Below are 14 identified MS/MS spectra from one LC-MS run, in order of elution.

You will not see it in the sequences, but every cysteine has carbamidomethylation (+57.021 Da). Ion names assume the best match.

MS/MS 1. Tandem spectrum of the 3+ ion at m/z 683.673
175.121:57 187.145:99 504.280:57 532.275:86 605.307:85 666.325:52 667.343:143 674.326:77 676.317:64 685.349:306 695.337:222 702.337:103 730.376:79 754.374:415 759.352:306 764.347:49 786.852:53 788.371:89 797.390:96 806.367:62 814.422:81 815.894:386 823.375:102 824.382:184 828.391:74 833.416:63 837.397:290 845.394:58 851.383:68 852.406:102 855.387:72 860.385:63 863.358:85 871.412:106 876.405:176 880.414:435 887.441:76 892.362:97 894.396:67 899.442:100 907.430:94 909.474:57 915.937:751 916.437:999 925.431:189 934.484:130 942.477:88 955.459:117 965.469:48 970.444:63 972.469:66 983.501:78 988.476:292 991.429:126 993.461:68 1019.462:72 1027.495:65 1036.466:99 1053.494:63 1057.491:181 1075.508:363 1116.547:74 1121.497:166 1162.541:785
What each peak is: 175.12: y1, 532.28: y4, 695.34: y5, 786.85: y12(2+), 806.37: y6-H2O, 824.38: y6, 855.39: y13(2+), 907.43: y7-H2O, 925.43: y7, 1036.47: y8-NH3, 1053.49: y8
Best hit: IILHM(+15.99)KEDQTEYLEDR
Estimated confidence: probable
Competing matches: -

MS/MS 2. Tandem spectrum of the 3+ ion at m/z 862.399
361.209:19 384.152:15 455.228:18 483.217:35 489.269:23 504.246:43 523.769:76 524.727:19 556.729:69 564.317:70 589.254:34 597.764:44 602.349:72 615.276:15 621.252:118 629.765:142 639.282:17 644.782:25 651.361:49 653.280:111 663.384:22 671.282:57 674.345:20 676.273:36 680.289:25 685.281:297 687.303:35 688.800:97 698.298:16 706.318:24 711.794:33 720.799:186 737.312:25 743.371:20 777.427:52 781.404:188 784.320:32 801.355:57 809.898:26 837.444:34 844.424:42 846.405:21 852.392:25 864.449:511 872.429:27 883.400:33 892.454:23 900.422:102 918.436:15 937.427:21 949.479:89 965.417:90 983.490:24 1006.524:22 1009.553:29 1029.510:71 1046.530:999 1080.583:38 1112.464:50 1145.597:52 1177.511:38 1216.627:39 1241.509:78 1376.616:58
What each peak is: 384.15: internal PGDN, 483.22: b8(2+), 523.77: y10(2+), 556.73: b9(2+), 564.32: y5, 621.25: b10(2+), 663.38: y6, 676.27: b11-H2O(2+), 685.28: b11(2+), 711.79: b12-H2O(2+), 720.80: b12(2+), 737.31: b6, 777.43: y7, 892.45: y8, 937.43: a8, 949.48: y9, 965.42: b8, 1029.51: y10-NH3, 1046.53: y10, 1112.46: b9, 1145.60: y11, 1216.63: y12
Best hit: SVEM(+15.99)HHEVM(+15.99)EQAVPGDNVGFNVK
Estimated confidence: confident
Competing matches: -

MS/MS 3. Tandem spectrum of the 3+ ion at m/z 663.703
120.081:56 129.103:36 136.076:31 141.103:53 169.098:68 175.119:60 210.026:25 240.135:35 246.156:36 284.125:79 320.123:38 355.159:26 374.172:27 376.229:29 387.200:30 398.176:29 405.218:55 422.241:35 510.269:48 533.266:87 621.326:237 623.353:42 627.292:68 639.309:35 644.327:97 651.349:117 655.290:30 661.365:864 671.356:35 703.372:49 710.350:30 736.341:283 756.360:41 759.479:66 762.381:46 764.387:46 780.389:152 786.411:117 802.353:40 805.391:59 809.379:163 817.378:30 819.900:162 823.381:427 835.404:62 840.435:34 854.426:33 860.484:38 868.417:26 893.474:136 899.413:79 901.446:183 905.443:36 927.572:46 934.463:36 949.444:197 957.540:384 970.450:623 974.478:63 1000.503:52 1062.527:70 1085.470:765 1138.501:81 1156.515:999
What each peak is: 120.08: imm. F, 129.10: b2(2+), 759.48: b6, 835.40: y7, 927.57: b8, 949.44: y8, 1062.53: y9
Best hit: KKELLFPAINVNDCVTK
Estimated confidence: probable
Competing matches: -
Likely co-fragmented peptide: APADFSDMMLAR [z=2] - 169.10: b2, 175.12: y1, 240.14: b3, 246.16: y2, 621.33: y5, 823.38: y7, 970.45: y8, 1156.52: y10

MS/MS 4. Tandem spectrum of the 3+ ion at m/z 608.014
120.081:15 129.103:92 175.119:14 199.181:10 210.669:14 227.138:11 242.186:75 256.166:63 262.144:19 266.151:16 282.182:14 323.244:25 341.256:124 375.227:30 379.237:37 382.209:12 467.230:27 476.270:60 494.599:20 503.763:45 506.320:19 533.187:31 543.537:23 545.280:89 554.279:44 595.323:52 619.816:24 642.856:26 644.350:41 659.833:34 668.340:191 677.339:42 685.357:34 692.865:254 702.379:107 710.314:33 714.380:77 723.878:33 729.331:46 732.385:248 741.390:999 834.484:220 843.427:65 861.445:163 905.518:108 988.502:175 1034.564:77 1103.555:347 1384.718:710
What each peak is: 120.08: imm. F, 129.10: y1-H2O, 242.19: b2, 262.14: y2, 266.15: internal PPA, 282.18: internal PAI, 323.24: b3-H2O, 341.26: b3, 375.23: y3, 379.24: internal PPAI, 476.27: y4, 494.60: y13(3+), 595.32: y5-H2O, 644.35: y11(2+), 692.87: y12(2+), 714.38: y6, 732.39: y13-H2O(2+), 741.39: y13(2+), 843.43: y7-H2O, 861.45: y7, 1103.56: y9, 1384.72: y12
Best hit: LKVPPAINQFTHTLDK
Estimated confidence: confident
Competing matches: -

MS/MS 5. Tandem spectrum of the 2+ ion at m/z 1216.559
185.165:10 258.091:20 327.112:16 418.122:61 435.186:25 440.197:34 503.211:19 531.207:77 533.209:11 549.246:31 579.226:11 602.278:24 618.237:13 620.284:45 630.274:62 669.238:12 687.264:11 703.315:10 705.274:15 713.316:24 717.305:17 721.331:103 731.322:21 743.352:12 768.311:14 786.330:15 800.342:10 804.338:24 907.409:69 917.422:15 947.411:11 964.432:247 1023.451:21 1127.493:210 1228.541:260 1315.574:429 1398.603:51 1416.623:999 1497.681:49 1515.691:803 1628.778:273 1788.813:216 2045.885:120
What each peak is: 185.17: a2, 258.09: internal PC, 418.12: internal PCC, 531.21: internal PCCI, 549.25: y4, 602.28: y5-H2O, 620.28: y5, 630.27: internal PCCIV, 703.32: y6-H2O, 721.33: y6, 731.32: internal PCCIVT, 786.33: b7-H2O, 804.34: b7, 907.41: y7, 917.42: b8, 947.41: y8-NH3, 964.43: y8, 1023.45: y17(2+), 1127.49: y9, 1228.54: y10, 1315.57: y11, 1398.60: y12-H2O, 1416.62: y12, 1497.68: y13-H2O, 1515.69: y13, 1628.78: y14, 1788.81: y15, 2045.89: y17
Best hit: LVSSPCCIVTSTYGWTANMER
Estimated confidence: confident
Competing matches: -

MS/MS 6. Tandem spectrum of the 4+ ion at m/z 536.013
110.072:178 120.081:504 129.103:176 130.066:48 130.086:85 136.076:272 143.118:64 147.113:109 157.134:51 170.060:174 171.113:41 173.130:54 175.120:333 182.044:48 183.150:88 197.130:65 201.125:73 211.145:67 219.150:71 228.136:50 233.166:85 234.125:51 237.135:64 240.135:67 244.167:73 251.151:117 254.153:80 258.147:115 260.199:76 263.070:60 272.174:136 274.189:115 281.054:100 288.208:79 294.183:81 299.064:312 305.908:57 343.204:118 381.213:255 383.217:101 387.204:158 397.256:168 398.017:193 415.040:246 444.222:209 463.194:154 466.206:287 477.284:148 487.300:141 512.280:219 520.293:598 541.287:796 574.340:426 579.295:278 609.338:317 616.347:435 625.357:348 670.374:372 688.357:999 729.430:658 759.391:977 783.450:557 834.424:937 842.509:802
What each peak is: 110.07: imm. H, 120.08: imm. F, 175.12: y1, 234.13: y4-NH3(2+), 383.22: y3, 444.22: b4-NH3, 541.29: y5, 574.34: b5, 688.36: y6, 759.39: y7
Best hit: KFANLADM(+15.99)FVNDAFGTAHR
Estimated confidence: probable
Competing matches: -
Likely co-fragmented peptide: LLLLEALQR [z=2] - 487.30: y4, 616.35: y5, 729.43: y6, 842.51: y7

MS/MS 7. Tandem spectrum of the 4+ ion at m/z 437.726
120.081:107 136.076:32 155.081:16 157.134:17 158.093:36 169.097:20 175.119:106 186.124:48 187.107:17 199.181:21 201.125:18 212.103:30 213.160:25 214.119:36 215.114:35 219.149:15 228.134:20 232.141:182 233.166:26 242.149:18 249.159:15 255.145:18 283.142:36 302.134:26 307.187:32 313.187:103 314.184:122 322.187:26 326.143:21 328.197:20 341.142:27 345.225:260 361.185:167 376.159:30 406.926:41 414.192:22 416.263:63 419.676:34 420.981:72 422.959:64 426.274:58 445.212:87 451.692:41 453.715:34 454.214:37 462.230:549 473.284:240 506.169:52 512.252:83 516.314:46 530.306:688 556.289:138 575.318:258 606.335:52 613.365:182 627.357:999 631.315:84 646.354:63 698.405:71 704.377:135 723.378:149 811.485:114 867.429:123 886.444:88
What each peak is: 158.09: y1-NH3, 175.12: y1, 307.19: b5(2+), 453.72: y8(2+), 454.21: y8(2+) iso1, 462.23: y4, 575.32: y5, 613.37: b5
Best hit: DKQIKQTEDSLASER
Estimated confidence: probable
Competing matches: -

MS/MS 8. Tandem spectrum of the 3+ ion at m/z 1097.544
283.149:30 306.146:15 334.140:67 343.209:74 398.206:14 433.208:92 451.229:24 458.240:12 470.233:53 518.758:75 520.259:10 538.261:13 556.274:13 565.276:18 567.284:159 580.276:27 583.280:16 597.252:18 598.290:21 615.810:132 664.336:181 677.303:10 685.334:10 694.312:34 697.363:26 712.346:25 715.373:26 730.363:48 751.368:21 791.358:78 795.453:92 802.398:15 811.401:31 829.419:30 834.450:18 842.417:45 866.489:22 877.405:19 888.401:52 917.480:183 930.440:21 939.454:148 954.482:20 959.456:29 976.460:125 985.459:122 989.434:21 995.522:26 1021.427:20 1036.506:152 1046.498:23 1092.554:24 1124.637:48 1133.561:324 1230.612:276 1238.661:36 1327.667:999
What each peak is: 306.15: a3, 334.14: b3, 343.21: y3, 398.21: internal PGGVS, 433.21: b4, 458.24: y4, 470.23: y9(2+), 518.76: y10(2+), 567.28: y11(2+), 580.28: b5, 597.25: internal PPASED, 615.81: y12(2+), 664.34: y13(2+), 939.45: y9, 976.46: b9, 1036.51: y10, 1133.56: y11, 1230.61: y12, 1327.67: y13
Best hit: (+42.01)-SGFVFNPNASVFVPGGVSSAPPPPPPASEDPAR
Estimated confidence: probable
Competing matches: -

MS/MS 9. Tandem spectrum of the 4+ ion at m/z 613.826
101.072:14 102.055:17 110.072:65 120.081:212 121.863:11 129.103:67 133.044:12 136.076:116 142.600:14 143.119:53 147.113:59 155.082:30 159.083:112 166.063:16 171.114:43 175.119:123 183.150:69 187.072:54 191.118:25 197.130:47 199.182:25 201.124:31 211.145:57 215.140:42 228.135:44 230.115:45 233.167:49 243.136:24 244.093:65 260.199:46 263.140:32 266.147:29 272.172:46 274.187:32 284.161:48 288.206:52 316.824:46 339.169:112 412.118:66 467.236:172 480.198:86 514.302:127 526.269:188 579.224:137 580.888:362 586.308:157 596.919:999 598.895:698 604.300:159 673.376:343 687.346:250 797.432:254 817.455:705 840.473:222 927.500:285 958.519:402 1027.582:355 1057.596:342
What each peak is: 101.07: imm. Q, 102.06: imm. E, 110.07: imm. H, 120.08: imm. F, 136.08: imm. Y, 175.12: y1, 187.07: b2, 228.14: internal GLG, 244.09: b3, 274.19: y2, 339.17: b4-H2O, 673.38: y5, 797.43: y14(2+), 927.50: y16(2+), 958.52: y8, 1057.60: y9
Best hit: GEGLGNAFLSHIQAVDGIYHVVR
Estimated confidence: probable
Competing matches: -

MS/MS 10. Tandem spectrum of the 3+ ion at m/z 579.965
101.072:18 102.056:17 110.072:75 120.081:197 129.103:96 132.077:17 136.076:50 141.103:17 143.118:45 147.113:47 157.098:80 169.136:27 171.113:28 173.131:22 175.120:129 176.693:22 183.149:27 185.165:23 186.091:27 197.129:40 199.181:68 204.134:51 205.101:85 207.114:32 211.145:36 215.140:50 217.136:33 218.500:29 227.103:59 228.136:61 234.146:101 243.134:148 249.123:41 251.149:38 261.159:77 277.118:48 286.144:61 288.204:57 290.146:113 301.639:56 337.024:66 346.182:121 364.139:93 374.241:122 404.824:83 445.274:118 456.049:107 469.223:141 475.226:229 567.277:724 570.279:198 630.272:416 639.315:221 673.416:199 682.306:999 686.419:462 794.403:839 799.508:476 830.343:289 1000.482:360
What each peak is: 101.07: imm. Q, 102.06: imm. E, 120.08: imm. F, 129.10: y1-H2O, 147.11: y1, 205.10: a2, 234.15: y2, 346.18: b3, 475.23: b4, 567.28: y5, 682.31: y6
Best hit: TMLELLNQLDGFESK
Estimated confidence: probable
Competing matches: -

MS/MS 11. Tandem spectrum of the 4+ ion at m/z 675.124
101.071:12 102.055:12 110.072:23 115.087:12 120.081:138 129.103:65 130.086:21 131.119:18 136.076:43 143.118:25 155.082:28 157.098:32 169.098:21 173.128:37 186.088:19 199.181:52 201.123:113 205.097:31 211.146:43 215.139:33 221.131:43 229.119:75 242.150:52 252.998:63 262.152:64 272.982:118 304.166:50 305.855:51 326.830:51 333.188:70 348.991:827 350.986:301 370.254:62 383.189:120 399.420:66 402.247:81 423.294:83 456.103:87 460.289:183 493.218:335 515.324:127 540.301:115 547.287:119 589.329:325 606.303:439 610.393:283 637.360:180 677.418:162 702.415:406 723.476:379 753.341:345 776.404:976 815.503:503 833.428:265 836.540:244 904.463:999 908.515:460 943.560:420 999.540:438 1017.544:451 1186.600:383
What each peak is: 101.07: imm. Q, 102.06: imm. E, 120.08: imm. F, 383.19: internal GPEV, 402.25: y3, 423.29: internal PLVL, 515.32: y4, 610.39: b6, 723.48: b7, 776.40: y6, 904.46: y7, 999.54: y8-H2O, 1017.54: y8
Best hit: TKAPLVLIAEDFGPEVLQTCIINR
Estimated confidence: probable
Competing matches: -
Likely co-fragmented peptide: DLSGAVEPAAGLQLLETLAR [z=3] - 229.12: b2, 460.29: y4, 589.33: y5, 702.42: y6, 943.56: y8

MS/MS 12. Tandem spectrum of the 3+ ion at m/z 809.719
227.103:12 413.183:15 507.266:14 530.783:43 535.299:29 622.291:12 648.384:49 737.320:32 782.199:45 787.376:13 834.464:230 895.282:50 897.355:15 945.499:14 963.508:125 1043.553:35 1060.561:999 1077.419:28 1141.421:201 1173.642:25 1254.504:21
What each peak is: 227.10: internal PE, 413.18: internal PEW, 507.27: b4, 530.78: y8(2+), 535.30: y4, 622.29: b5, 648.38: y5, 737.32: b6, 787.38: internal PEWLNF, 834.46: y6, 897.36: b7, 945.50: y7-H2O, 963.51: y7, 1060.56: y8, 1077.42: b9-CH4SO, 1141.42: b9, 1173.64: y9, 1254.50: b10
Best hit: VFIM(+15.99)DDCEDLIPEWLNFVR
Estimated confidence: confident
Competing matches: -

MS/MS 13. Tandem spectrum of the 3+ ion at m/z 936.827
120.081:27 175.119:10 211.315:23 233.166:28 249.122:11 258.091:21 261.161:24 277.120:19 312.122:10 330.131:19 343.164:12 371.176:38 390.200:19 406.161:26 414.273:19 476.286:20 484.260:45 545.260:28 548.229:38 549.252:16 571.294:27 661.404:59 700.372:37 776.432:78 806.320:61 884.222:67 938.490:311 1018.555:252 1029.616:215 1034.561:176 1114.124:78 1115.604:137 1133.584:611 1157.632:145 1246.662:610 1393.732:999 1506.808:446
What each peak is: 120.08: imm. F, 175.12: y1, 233.17: a2, 249.12: internal FE-CO, 258.09: internal PC, 261.16: b2, 277.12: internal FE, 312.12: internal EEA-H2O, 330.13: internal EEA, 343.16: internal EAAA, 371.18: internal PCL, 390.20: b3, 406.16: internal FEE, 484.26: internal PCLL, 661.40: y6, 776.43: y7, 1018.56: y9, 1133.58: y10, 1246.66: y11, 1393.73: y12, 1506.81: y13
Best hit: IFEEAAALSPCLLFIDEIDSIASKR
Estimated confidence: probable
Competing matches: -

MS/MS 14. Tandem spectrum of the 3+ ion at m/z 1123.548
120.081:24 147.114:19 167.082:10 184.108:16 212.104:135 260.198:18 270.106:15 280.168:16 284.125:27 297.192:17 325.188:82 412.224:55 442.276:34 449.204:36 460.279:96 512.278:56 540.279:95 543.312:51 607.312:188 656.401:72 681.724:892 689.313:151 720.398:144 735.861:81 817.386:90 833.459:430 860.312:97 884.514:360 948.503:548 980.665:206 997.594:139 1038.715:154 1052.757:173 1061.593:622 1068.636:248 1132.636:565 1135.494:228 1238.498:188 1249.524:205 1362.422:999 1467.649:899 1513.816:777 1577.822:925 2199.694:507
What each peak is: 120.08: imm. F, 147.11: y1, 184.11: internal PN-CO, 212.10: internal PN, 260.20: y2, 325.19: internal PNI, 412.22: internal PNIS, 449.20: b4, 460.28: y4, 540.28: internal PNISGA, 543.31: y5-CH4SO, 607.31: y5, 656.40: y6-CH4SO, 720.40: y6, 817.39: b8-NH3, 884.51: y8-CH4SO, 948.50: y8, 997.59: y9-CH4SO, 1061.59: y9, 1068.64: y10-CH4SO, 1132.64: y10, 1135.49: b11, 1249.52: b13, 1467.65: b15, 1513.82: y15-CH4SO, 1577.82: y15
Best hit: YGLDATNVGDEGGFAPNISGATEALDLLM(+15.99)EAIK
Estimated confidence: probable
Competing matches: -

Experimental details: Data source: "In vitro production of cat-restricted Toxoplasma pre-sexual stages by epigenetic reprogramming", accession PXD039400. Species in the dataset: Homo sapiens and Toxoplasma gondii RH. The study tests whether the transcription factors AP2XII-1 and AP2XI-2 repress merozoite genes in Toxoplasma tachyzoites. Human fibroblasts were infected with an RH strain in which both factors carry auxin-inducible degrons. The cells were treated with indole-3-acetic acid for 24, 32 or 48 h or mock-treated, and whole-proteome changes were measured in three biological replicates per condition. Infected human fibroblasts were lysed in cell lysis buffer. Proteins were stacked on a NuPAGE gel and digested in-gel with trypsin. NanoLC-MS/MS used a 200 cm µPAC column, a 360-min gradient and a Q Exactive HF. Experimental condition: strain: RH AP2XII-1 mAID / AP2XI-2 mAID; material: infected human foreskin fibroblast cells; genotype: AP2XII-1 and AP2XI-2 conditional double knockdown (auxin-inducible degron); treatment: indole-3-acetic acid (AP2 depletion); time: 48 h; medium: DMEM with 10% fetal bovine serum. Protein digestion was performed with trypsin. The mass spectrometer was Q Exactive HF.